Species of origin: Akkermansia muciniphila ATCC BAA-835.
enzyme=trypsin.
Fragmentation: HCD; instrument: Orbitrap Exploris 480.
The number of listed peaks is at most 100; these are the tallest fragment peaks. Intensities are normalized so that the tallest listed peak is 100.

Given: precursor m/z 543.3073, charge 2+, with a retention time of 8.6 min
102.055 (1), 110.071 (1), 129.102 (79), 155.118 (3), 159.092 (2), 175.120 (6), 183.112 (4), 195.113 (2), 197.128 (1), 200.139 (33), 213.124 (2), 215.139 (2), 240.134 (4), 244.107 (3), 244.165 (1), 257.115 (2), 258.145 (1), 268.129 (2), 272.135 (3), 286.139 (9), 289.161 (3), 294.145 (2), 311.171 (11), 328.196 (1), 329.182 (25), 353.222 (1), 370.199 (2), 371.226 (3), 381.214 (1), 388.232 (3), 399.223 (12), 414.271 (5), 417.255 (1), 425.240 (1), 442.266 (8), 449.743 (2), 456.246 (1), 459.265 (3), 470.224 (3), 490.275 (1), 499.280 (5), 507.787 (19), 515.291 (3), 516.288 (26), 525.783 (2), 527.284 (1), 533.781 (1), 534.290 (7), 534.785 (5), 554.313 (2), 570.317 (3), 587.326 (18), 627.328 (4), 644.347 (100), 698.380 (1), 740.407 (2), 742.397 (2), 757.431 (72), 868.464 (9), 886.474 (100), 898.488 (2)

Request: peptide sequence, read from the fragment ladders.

The precursor sits at m/z 543.3073 with charge 2+, so the neutral mass is 1084.600 Da.

y series, reading in from the C-terminus, initial value water plus a proton (19.018):
y1 175.120: +156.102 = R
y2 289.161: +114.041 = N
y3 388.232: +99.071 = V
y4 459.265: +71.033 = A
y5 516.288: +57.023 = G
y6 587.326: +71.038 = A
y7 644.347: +57.021 = G
y8 757.431: +113.084 = L/I
y9 886.474: +129.043 = E
Remaining mass between the last y ion and MH+: 199.13 = a gap that fits A + K (order open)

Starting from a proton (1.007), the b series reads from the N-terminus:
b2 200.139: +199.132 = a gap that fits A + K (order open)
b3 329.182: +129.043 = E
b4 442.266: +113.084 = L/I
b5 499.280: +57.014 = G
b6 570.317: +71.037 = A
b 698.380: +128.063 = a gap that fits Q, or A + G (order open)
Last b ion to whole peptide (MH+, less water): 369.22 = a stretch of undetermined residues

What the steps support is [199.132]ELGAGAVNR; they leave the rest open. L stands for leucine or isoleucine, which have the same mass.

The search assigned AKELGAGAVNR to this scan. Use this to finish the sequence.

199.132 Da is AK, whose residues add up to 199.132.
Total: 1084.599 Da calculated, 1084.600 Da from the precursor.

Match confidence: firm
Labelled peaks: 102.055: imm E; 175.120: y1; 183.112: b2-NH3; 200.139: b2; 240.134: int. KE-H2O; 258.145: int. KE; 272.135: y2-NH3; 289.161: y2; 311.171: b3-H2O; 329.182: b3; 371.226: int. KEL; 388.232: y3; 399.223: b9++; 414.271: a4; 425.240: b4-NH3; 442.266: b4; 456.246: b10++; 459.265: y4; 499.280: b5; 507.787: y10++; 516.288: y5; 534.785: prec-NH3++; 570.317: b6; 587.326: y6; 627.328: y7-NH3; 644.347: y7; 698.380: b8; 740.407: y8-NH3; 757.431: y8; 868.464: y9-H2O; 886.474: y9